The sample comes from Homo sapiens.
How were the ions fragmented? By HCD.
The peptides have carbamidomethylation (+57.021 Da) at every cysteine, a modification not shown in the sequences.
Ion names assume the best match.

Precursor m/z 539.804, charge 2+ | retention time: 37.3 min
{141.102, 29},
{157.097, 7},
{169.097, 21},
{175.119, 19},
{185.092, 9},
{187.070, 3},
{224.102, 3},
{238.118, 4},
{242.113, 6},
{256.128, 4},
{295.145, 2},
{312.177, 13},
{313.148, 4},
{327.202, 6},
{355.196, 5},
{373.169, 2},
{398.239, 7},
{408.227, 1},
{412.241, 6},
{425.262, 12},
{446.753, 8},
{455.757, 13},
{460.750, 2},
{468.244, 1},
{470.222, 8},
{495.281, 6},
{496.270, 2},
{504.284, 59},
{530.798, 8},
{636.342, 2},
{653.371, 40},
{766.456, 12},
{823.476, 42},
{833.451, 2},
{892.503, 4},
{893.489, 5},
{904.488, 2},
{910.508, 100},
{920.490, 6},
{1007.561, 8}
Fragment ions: 141.102 (a2), 157.097 (PS-CO internal), 169.097 (b2), 175.119 (y1), 185.092 (PS internal), 224.102 (PSG-H2O internal), 238.118 (b3-H2O), 242.113 (PSG internal), 256.128 (b3), 312.177 (y2), 313.148 (b4), 355.196 (PSGL internal), 373.169 (SGLD internal), 408.227 (b5-H2O), 412.241 (y7++), 425.262 (y3), 446.753 (y8-H2O++), 455.757 (y8++), 470.222 (PSGLD internal), 495.281 (y9-H2O++), 504.284 (y9++), 530.798 (parent-H2O++), 653.371 (y5), 766.456 (y6), 823.476 (y7), 892.503 (y8-H2O), 893.489 (y8-NH3), 904.488 (b9), 910.508 (y8), 1007.561 (y9)
Suggested sequence: APSGLDLLHR (confidence 99%)
Modified residues: none | Elemental formula: C47H79N15O14 | Matched intensity: 93% | Protein: Zinc transporter ZIP5 (SLC39A5, Q6ZMH5) | Location: 133-142 | Measured neutral mass: 1077.593 Da